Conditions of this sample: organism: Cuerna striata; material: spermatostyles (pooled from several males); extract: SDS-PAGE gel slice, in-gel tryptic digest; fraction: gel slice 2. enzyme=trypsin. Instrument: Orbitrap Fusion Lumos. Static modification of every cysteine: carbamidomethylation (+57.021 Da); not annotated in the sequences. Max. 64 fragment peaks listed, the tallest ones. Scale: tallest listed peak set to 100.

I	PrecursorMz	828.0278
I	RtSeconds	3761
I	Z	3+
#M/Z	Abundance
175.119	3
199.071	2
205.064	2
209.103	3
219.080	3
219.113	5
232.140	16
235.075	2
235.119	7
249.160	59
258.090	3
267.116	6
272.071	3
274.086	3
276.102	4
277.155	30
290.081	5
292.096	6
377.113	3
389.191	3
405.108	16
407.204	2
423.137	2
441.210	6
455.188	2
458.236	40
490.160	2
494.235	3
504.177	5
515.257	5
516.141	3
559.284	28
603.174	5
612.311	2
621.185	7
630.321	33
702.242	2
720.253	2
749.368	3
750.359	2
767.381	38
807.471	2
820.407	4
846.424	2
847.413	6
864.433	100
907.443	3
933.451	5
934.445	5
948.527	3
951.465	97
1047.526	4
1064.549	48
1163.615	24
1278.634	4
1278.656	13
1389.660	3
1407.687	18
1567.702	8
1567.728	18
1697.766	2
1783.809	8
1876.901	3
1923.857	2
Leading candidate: LYMSGM(+15.99)SECEDVISPHATPEGR 0.55; else LYM(+15.99)SGMSECEDVISPHATPEGR 0.45
Source protein: Uncharacterized protein (g.26810, A0A1B6GKN5)
Precursor neutral mass: 2481.062 Da
What each peak is for the leading candidate:
y1 175.119
int GM(+15.99) 205.064
int HA 209.103
int MS 219.080
y2 232.140
int M(+15.99)S 235.075
int PH 235.119
a2 249.160
int MSG-H2O 258.090
int EC-H2O 272.071
int SGM(+15.99)-H2O 274.086
int MSG 276.102
b2 277.155
int EC 290.081
int SGM(+15.99) 292.096
int SEC 377.113
int CED 405.108
int PHAT 407.204
int MSGM(+15.99) 423.137
y4-NH3 441.210
y4 458.236
int CEDV 504.177
y5 559.284
y6-H2O 612.311
y6 630.321
y7-H2O 749.368
y7-NH3 750.359
y7 767.381
y8-H2O 846.424
y8-NH3 847.413
y8 864.433
y9-H2O 933.451
y9-NH3 934.445
y9 951.465
y10-NH3 1047.526
y10 1064.549
y11 1163.615
y12 1278.634
y13 1407.687
y14 1567.728
y16 1783.809
y18-CH4SO 1923.857